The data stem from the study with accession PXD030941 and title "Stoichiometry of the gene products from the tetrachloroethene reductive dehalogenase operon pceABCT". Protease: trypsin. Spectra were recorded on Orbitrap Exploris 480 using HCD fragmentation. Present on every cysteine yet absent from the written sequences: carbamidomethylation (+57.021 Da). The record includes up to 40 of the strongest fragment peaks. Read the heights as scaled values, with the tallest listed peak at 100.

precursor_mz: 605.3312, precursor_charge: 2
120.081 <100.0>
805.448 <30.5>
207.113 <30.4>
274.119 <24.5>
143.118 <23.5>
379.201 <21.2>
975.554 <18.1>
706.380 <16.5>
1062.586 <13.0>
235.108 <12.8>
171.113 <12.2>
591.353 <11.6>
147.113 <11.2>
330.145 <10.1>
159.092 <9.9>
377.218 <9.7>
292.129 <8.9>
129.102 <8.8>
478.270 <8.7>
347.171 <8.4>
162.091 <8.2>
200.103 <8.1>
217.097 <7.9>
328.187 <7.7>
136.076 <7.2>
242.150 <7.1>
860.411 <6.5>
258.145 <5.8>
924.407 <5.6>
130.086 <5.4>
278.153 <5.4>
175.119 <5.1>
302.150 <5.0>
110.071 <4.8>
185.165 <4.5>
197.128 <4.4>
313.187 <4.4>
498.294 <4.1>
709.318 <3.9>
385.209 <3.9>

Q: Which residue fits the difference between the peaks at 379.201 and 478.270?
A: Taking the difference yields 99.069, in agreement with valine (V), residue mass 99.068.

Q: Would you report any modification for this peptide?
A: None.

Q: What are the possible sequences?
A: FSGIVDLVTMK
P(correct): 99%

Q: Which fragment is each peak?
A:
- 147.113: y1
- 278.153: y2
- 379.201: y3
- 478.270: y4
- 591.353: y5
- 706.380: y6
- 805.448: y7
- 975.554: y9
- 1062.586: y10
- 235.108: b2
- 292.129: b3
- 129.102: y1-H2O
- 130.086: y1-NH3
- 217.097: b2-H2O
- 274.119: b3-H2O
- 207.113: a2
- 258.145: SGI internal
- 328.187: IVD internal
- 385.209: GIVD internal
- 120.081: immonium F
Likely co-fragmented peptide: AVAAVFDTISQAM(+15.99)ASGEK/3 at m/z 604.63, with b2 171.113, b3 242.150, b4 313.187, y7 709.318, y9 924.407